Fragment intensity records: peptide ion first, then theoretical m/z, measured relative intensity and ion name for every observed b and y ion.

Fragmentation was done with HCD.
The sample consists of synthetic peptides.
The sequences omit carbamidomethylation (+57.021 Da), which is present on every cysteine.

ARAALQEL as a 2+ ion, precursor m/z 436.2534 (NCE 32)
132.102  519 = y1
242.156  70 = b5²⁺
261.145  30 = y2
299.183  30 = b3
306.185  30 = b6²⁺
370.220  390 = b4
370.706  20 = b7²⁺
483.304  999 = b5
611.362  929 = b6
740.405  490 = b7

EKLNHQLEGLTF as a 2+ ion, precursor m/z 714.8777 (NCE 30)
166.086  290 = y1
258.145  80 = b2
267.134  999 = y2
371.229  60 = b3
485.272  110 = b4
496.762  50 = b8²⁺
525.272  330 = b9²⁺
581.814  400 = b10²⁺
622.331  170 = b5
632.338  410 = b11²⁺
750.389  100 = b6
863.473  220 = b7
992.516  180 = b8
1049.537  210 = b9
1162.621  440 = b10
1263.669  80 = b11

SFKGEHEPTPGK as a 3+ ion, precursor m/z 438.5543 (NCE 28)
147.113  140 = y1
204.134  90 = y2
235.108  140 = b2
250.147  280 = y5²⁺
301.187  999 = y3
343.666  679 = b6²⁺
383.198  80 = y7²⁺
402.235  100 = y4
408.188  879 = b7²⁺
456.714  40 = b8²⁺
476.230  320 = y9²⁺
499.287  669 = y5
507.238  130 = b9²⁺
540.278  789 = y10²⁺
549.267  80 = b5
555.764  10 = b10²⁺
584.275  120 = b11²⁺
613.812  90 = y11²⁺
628.330  100 = y6
686.326  340 = b6
765.389  20 = y7
815.368  130 = b7
951.453  40 = y9
1013.469  40 = b9

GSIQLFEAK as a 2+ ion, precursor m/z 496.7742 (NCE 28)
145.061  100 = b2
147.113  90 = y1
218.150  310 = y2
258.145  90 = b3
347.193  170 = y3
368.205  100 = y6²⁺
386.203  90 = b4
424.747  310 = y7²⁺
468.263  20 = y8²⁺
494.261  549 = y4
499.287  50 = b5
607.345  879 = y5
646.356  10 = b6
735.404  999 = y6
848.488  170 = y7

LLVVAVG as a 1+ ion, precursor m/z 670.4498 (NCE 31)
175.108  210 = y2
227.175  999 = b2
246.145  60 = y3
326.244  949 = b3
345.213  70 = y4
425.312  270 = b4
496.349  549 = b5
595.418  50 = b6